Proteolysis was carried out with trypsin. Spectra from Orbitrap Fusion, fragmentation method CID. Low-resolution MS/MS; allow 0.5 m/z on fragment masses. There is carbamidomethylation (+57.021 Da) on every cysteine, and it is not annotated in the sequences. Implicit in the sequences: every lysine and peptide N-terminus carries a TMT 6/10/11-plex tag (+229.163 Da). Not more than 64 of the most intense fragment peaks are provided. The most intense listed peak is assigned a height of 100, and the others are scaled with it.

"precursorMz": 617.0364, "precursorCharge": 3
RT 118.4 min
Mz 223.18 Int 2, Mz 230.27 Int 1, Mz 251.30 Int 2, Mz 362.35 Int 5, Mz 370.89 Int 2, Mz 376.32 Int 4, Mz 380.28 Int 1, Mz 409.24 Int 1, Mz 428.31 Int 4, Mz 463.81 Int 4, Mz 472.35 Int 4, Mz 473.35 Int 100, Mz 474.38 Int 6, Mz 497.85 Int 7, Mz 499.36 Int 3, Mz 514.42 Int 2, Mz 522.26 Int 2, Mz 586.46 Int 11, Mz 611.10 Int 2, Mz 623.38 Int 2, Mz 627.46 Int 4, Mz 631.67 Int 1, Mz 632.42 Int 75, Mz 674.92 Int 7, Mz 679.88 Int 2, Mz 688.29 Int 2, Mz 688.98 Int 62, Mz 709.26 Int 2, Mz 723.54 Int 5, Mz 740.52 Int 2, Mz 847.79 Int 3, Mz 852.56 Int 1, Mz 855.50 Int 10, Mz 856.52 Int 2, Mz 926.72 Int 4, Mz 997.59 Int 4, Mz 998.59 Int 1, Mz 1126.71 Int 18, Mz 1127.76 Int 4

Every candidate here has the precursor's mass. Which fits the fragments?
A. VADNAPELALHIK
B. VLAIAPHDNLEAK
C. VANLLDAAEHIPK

C
b and y ions matched: 3 for A, 2 for B and 16 for C.

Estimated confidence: high, 99%
Fragment assignments: 362.35 (y4++); 376.32 (y1); 428.31 (b6++); 463.81 (b7++); 473.35 (y2); 474.38 (y2 iso1); 497.85 (y7++); 499.36 (b8++); 586.46 (y3); 611.10 (prec-H2O+++); 623.38 (b10-H2O++); 627.46 (b4); 632.42 (b10++); 688.98 (b11++); 740.52 (b5); 852.56 (y5); 855.50 (b6); 856.52 (b6 iso1); 926.72 (b7); 997.59 (b8); 998.59 (b8 iso1); 1126.71 (b9); 1127.76 (b9 iso1)